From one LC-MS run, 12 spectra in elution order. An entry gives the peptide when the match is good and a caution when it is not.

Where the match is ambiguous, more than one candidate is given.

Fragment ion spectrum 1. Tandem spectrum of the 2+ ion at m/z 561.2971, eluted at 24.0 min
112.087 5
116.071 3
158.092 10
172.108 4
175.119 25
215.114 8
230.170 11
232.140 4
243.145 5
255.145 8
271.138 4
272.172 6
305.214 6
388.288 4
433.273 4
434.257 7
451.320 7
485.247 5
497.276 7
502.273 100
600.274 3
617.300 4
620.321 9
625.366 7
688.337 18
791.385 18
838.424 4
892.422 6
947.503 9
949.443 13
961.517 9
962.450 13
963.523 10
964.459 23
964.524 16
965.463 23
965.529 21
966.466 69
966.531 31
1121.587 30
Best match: (tmtpro)-EADGGGVGR
Confidence: firm
PTMs: a TMTpro tag on the N-terminus
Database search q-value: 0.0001
Fragment matches:
502.27: y6
1121.59: prec
175.12: y1
791.39: b6
688.34: y8
158.09: y1-NH3
620.32: b3
215.11: y2-NH3
434.26: b1
305.21: cleaved tag
112.09: imm. R-NH3
485.25: y6-NH3
617.30: y7
232.14: y2
271.14: internal GGGV
600.27: y7-NH3

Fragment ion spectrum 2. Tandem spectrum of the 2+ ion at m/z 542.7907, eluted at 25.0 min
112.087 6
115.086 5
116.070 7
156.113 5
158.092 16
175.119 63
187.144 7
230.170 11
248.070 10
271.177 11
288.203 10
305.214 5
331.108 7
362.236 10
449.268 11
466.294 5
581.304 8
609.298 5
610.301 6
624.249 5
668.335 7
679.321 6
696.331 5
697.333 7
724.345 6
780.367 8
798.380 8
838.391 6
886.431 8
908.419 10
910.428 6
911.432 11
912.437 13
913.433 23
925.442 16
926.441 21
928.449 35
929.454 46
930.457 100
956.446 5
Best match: (tmtpro)-GSC(cam)STIR
Confidence: firm
PTMs: a TMTpro tag on the N-terminus and carbamidomethylation on C3
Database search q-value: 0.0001
Fragment matches:
175.12: y1
158.09: y1-NH3
449.27: b2
271.18: y2-NH3
288.20: y2
362.24: b1
581.30: a3
668.34: a4
112.09: imm. R-NH3
609.30: b3
305.21: cleaved tag
696.33: b4

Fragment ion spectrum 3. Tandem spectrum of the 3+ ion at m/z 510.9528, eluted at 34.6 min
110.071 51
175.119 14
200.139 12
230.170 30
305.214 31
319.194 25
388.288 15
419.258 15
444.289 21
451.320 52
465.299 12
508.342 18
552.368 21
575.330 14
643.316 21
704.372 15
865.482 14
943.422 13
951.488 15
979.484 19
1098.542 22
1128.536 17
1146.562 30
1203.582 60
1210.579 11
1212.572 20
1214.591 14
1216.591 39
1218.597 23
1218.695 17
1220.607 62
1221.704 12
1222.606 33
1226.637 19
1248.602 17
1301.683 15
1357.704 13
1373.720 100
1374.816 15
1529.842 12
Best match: (tmtpro)-RMEEETK(tmtpro)
Confidence: good
PTMs: a TMTpro tag on the N-terminus and a TMTpro tag on K7
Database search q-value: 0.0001
Fragment matches:
451.32: y1
305.21: cleaved tag
552.37: y2
979.48: b5
704.37: b3-NH3
951.49: a5
575.33: b2-NH3

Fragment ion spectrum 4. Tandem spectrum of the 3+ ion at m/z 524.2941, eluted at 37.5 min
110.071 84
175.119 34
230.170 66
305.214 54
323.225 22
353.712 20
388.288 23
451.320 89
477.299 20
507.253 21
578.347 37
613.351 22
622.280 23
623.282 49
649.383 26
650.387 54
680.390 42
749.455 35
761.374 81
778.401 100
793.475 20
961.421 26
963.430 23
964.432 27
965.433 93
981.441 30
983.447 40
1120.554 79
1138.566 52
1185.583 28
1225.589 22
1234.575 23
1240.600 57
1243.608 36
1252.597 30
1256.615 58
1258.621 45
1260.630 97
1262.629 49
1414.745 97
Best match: (tmtpro)-SRDDLGGDK(tmtpro)
Confidence: good
PTMs: a TMTpro tag on the N-terminus and a TMTpro tag on K9
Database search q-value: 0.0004
Fragment matches:
778.40: b4
451.32: y1
761.37: b4-NH3
1120.55: b8
305.21: cleaved tag
680.39: y4
793.48: y5

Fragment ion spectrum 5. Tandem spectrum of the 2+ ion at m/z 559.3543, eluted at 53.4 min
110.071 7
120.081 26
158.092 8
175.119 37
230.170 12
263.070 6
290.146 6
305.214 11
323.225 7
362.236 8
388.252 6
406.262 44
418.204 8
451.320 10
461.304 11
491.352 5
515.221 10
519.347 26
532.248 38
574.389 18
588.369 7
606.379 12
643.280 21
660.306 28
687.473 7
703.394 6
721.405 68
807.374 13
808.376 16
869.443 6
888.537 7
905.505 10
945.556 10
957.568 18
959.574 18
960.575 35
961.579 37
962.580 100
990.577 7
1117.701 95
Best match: (tmtpro)-GVIIQGAR
Confidence: good
PTMs: a TMTpro tag on the N-terminus
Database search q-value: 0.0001
Fragment matches:
1117.70: prec
175.12: y1
574.39: b3
305.21: cleaved tag
461.30: b2
158.09: y1-NH3
362.24: b1
687.47: b4
Likely also present: (tmtpro)-TISDM(ox)FQNQDR (3+), giving y2 290.15, y3 418.20, b2 519.35, y4 532.25, b3 606.38, y5 660.31, b4 721.41, y6 807.37

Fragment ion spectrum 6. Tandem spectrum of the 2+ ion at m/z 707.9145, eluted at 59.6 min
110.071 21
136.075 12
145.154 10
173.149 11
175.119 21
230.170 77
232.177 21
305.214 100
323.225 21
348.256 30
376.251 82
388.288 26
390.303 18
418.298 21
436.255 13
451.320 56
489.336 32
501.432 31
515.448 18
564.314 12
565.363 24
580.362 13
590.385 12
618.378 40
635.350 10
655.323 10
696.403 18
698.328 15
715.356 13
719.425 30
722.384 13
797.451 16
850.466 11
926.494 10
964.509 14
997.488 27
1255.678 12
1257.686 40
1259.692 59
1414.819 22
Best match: (tmtpro)-ALETMNK(tmtpro)
Confidence: firm
PTMs: a TMTpro tag on the N-terminus and a TMTpro tag on K7
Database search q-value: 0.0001
Fragment matches:
305.21: cleaved tag
376.25: b1
451.32: y1
618.38: b3
489.34: b2
348.26: a1
719.43: b4
565.36: y2
1414.82: prec
696.40: y3
797.45: y4
964.51: b6
590.39: a3
850.47: b5
926.49: y5

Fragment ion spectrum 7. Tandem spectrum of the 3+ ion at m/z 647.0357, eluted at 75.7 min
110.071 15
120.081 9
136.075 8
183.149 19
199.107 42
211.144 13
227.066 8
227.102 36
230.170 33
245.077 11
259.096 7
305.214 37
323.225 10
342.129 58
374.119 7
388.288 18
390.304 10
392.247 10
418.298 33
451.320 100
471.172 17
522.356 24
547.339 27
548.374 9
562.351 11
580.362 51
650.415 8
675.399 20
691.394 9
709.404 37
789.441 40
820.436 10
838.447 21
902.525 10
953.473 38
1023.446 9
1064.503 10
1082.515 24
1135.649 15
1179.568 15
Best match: (tmtpro)-LEQNLQQMQAK(tmtpro)
Confidence: firm
PTMs: a TMTpro tag on the N-terminus and a TMTpro tag on K11
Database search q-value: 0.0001
Fragment matches:
451.32: y1
789.44: b4
305.21: cleaved tag
418.30: b1
547.34: b2
522.36: y2
675.40: b3
902.53: b5
390.30: a1
650.42: y3

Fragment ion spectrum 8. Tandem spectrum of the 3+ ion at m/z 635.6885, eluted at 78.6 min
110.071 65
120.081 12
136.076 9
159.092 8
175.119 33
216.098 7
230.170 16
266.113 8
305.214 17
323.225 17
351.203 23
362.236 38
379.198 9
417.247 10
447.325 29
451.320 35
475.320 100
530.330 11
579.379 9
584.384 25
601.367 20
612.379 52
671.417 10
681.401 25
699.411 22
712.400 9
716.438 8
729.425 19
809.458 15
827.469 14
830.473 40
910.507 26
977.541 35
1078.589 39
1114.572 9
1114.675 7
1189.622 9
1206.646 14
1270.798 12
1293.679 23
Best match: (tmtpro)-GLHSQTFTQALLER
Confidence: firm
PTMs: a TMTpro tag on the N-terminus
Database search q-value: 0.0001
Fragment matches:
475.32: b2
110.07: imm. H
612.38: b3
830.47: y7
1078.59: y9
362.24: b1
977.54: y8
175.12: y1
447.33: a2
910.51: b6-H2O
681.40: b4-H2O
584.38: a3
1293.68: y11
699.41: b4
601.37: y5
729.43: y6
305.21: cleaved tag
809.46: b5-H2O
827.47: b5
1206.65: y10
120.08: imm. F
530.33: y4
417.25: y3
671.42: a4
1189.62: y10-NH3
712.40: y6-NH3
216.10: internal SQ

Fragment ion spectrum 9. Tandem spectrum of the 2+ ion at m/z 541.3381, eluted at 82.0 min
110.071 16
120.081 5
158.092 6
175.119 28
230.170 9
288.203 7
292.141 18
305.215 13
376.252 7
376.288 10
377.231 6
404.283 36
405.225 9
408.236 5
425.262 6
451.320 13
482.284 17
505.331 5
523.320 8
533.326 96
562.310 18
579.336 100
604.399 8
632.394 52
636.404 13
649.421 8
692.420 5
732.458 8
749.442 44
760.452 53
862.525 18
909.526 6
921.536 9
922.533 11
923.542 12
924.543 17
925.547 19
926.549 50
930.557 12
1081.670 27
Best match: (tmtpro)-AFLLSAR
Confidence: tentative
Also possible: (tmtpro)-AFLSLAR (speculative)
Another sequence also explains some of the peaks.
Fragment matches for the leading candidate:
175.12: y1
1081.67: prec
305.22: cleaved tag
636.40: b3
523.32: b2
376.25: b1
158.09: y1-NH3
120.08: imm. F
Likely also present: (tmtpro)-VEVQIGIPGHLR (3+), giving y2 288.20, y3 425.26, y4 482.28, b2 533.33, y5 579.34, b3 632.39, y6 692.42, y7 749.44, b4 760.45, y8 862.53, b6 930.56

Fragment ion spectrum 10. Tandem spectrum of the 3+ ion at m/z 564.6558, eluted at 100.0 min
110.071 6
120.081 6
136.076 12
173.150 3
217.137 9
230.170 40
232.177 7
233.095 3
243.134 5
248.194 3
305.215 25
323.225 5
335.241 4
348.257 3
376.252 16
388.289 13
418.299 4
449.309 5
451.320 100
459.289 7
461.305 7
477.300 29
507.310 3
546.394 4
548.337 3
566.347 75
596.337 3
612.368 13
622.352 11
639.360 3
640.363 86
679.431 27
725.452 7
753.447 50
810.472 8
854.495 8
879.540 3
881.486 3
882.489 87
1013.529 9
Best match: (tmtpro)-ATYLEMLDK(tmtpro)
Confidence: firm
PTMs: a TMTpro tag on the N-terminus and a TMTpro tag on K9
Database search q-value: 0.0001
Fragment matches:
451.32: y1
882.49: b5
640.36: b3
566.35: y2
753.45: b4
477.30: b2
679.43: y3
305.22: cleaved tag
376.25: b1
612.37: a3
136.08: imm. Y
622.35: b3-H2O
1013.53: b6
854.50: a5
810.47: y4
459.29: b2-H2O
725.45: a4
449.31: a2
243.13: internal LE
548.34: y2-H2O
348.26: a1

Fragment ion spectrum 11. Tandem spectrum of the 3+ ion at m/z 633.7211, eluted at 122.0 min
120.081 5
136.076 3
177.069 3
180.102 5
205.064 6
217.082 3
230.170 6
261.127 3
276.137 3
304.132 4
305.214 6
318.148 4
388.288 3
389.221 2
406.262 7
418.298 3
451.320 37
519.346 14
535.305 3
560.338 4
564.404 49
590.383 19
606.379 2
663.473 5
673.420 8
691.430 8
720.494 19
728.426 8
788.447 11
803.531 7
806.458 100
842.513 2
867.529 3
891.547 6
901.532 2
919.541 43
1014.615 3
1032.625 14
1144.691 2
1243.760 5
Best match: (tmtpro)-TLATDILM(ox)GVLK(tmtpro)
Confidence: firm
PTMs: a TMTpro tag on the N-terminus, oxidation on M8 and a TMTpro tag on K12
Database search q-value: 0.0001
Fragment matches:
806.46: b5
564.40: y2
919.54: b6
451.32: y1
720.49: y4
590.38: b3
1032.63: b7
519.35: b2
788.45: b5-H2O
673.42: b4-H2O
691.43: b4
803.53: y5-CH4SO
406.26: b1
305.21: cleaved tag
205.06: internal M(ox)G
891.55: a6
663.47: y3
318.15: internal LM(ox)G
304.13: internal M(ox)GV
867.53: y5
261.13: internal LM(ox)
217.08: internal TD
1014.62: b7-H2O
177.07: internal M(ox)G-CO
901.53: b6-H2O

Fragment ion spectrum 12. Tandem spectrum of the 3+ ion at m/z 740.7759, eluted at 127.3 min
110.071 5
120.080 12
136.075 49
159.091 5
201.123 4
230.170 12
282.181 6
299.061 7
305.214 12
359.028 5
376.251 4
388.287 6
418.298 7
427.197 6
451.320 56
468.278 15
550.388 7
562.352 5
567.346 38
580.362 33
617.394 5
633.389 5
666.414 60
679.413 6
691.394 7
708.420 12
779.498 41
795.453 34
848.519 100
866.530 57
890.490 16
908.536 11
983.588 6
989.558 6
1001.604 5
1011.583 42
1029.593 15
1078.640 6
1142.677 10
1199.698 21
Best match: (tmtpro)-YVVLSYLGLLSQEK(tmtpro)
Confidence: firm
PTMs: a TMTpro tag on the N-terminus and a TMTpro tag on K14
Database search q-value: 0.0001
Fragment matches:
848.52: b5-H2O
666.41: b3
866.53: b5
451.32: y1
136.08: imm. Y
1011.58: b6-H2O
779.50: b4
567.35: b2
795.45: y4
580.36: y2
1199.70: b8
468.28: b1
1029.59: b6
708.42: y3
305.21: cleaved tag
908.54: y5
1142.68: b7
691.39: y3-NH3
1078.64: y7
1001.60: a6
562.35: y2-H2O
201.12: internal LS

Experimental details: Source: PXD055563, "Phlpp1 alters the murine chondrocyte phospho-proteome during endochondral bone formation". The sample was sourced from Mus musculus. Conditions of this sample: material: chondrocytes; extract: total protein (unenriched); fraction: 08. For digestion, trypsin was used. Instrument of acquisition: Orbitrap Fusion Lumos.